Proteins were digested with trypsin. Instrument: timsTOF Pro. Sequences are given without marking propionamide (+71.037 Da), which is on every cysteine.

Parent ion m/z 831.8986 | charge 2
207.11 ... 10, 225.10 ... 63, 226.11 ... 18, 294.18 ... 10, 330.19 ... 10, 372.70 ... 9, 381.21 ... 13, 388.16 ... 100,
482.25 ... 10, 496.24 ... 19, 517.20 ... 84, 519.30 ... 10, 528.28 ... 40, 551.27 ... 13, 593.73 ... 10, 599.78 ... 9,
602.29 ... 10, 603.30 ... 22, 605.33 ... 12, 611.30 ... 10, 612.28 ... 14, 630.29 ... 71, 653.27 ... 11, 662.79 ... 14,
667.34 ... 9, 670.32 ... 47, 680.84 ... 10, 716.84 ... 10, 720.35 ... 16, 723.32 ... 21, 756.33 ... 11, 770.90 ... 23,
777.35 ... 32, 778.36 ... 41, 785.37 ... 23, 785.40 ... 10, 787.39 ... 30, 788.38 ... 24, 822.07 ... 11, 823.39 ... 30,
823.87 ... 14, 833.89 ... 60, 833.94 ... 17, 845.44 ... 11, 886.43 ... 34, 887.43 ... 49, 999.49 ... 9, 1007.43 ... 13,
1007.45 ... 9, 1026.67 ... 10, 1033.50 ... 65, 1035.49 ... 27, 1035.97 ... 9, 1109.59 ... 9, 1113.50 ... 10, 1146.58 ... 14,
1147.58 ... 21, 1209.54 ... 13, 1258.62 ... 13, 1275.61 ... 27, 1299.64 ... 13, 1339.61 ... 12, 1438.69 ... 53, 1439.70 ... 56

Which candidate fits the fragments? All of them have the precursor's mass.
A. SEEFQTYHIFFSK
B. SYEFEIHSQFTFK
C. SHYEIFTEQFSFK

C
Matched b and y ions by option: 3 for A, 2 for B and 16 for C.

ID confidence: 99%
Marked peaks:
| m/z | ion |
|---|---|
| 225.10 | b(2) |
| 294.18 | y(2) |
| 381.21 | y(3) |
| 388.16 | b(3) |
| 517.20 | b(4) |
| 528.28 | y(4) |
| 602.29 | a(5) |
| 612.28 | b(5)-H2O |
| 630.29 | b(5) |
| 777.35 | b(6) |
| 785.37 | y(6) |
| 788.38 | y(12)²⁺ |
| 823.39 | p-NH3²⁺ |
| 886.43 | y(7) |
| 1007.45 | b(8) |
| 1033.50 | y(8) |
| 1146.58 | y(9) |
| 1258.62 | y(10)-NH3 |
| 1275.61 | y(10) |
| 1438.69 | y(11) |
| 1439.70 | y(11) isotope |